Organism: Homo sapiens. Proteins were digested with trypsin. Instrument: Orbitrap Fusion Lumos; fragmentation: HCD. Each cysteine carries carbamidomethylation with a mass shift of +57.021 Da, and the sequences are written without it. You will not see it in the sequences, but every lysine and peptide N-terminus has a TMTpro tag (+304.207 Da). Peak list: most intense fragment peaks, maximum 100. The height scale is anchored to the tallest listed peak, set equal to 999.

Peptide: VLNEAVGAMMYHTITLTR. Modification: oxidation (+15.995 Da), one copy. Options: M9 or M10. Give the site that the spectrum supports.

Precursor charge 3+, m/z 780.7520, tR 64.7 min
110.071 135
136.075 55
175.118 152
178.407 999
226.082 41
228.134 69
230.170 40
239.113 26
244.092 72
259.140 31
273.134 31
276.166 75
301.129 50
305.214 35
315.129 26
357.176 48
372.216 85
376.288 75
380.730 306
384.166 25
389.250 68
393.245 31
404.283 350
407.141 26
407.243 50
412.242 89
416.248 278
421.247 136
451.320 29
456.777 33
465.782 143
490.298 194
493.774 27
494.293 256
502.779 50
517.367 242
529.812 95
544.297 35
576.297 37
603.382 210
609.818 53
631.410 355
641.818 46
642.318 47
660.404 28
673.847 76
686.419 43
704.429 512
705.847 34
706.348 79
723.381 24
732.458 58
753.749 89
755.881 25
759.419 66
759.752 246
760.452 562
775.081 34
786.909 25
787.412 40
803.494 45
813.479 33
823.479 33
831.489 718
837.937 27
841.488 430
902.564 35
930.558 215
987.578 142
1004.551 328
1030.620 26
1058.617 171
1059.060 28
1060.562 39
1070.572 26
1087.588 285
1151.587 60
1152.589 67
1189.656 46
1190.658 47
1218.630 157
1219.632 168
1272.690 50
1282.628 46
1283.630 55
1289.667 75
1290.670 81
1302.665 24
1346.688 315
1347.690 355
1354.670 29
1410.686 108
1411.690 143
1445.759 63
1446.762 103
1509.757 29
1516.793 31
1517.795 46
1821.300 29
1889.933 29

The modification is assigned to M10: VLNEAVGAMM[Oxidation]YHTITLTR. y9²⁺ at 576.297, y9 at 1151.587 and b9 at 1189.656 will fit M10 but will not fit M9.

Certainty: confident
Fragment assignments:
110.07,immonium H
136.08,immonium Y
175.12,y1
226.08,internal NE-H2O
228.13,internal LN
239.11,internal HT
244.09,internal NE
259.14,y2-NH3
273.13,internal YH-CO
276.17,y2
301.13,internal YH
305.21,cleaved tag
315.13,internal NEA
357.18,internal LNE
376.29,a1
389.25,y3
404.28,b1
407.14,internal GAMM[Oxidation]
412.24,y7-H2O²⁺
421.25,y7²⁺
490.30,y4
493.77,y8-H2O²⁺
502.78,y8²⁺
517.37,b2
544.30,y9-CH4SO²⁺
576.30,y9²⁺
603.38,y5
609.82,y10-CH4SO²⁺
631.41,b3
641.82,y10²⁺
642.32,y10²⁺ iso1
673.85,y12-CH4SO²⁺
686.42,y6-H2O
704.43,y6
705.85,y12²⁺
732.46,a4
759.42,parent-CH4SO³⁺
760.45,b4
775.08,parent-NH3³⁺
803.49,a5
813.48,b5-H2O
823.48,y7-H2O
831.49,b5
841.49,y7
902.56,a6
930.56,b6
987.58,b7
1004.55,y8
1030.62,a8
1058.62,b8
1087.59,y9-CH4SO
1151.59,y9
1152.59,y9 iso1
1189.66,b9
1190.66,b9 iso1
1218.63,y10-CH4SO
1219.63,y10-CH4SO iso1
1272.69,b10-CH4SO
1282.63,y10
1283.63,y10 iso1
1289.67,y11-CH4SO
1290.67,y11-CH4SO iso1
1346.69,y12-CH4SO
1347.69,y12-CH4SO iso1
1410.69,y12
1411.69,y12 iso1
1445.76,y13-CH4SO
1446.76,y13-CH4SO iso1
1509.76,y13
1516.79,y14-CH4SO
1517.80,y14-CH4SO iso1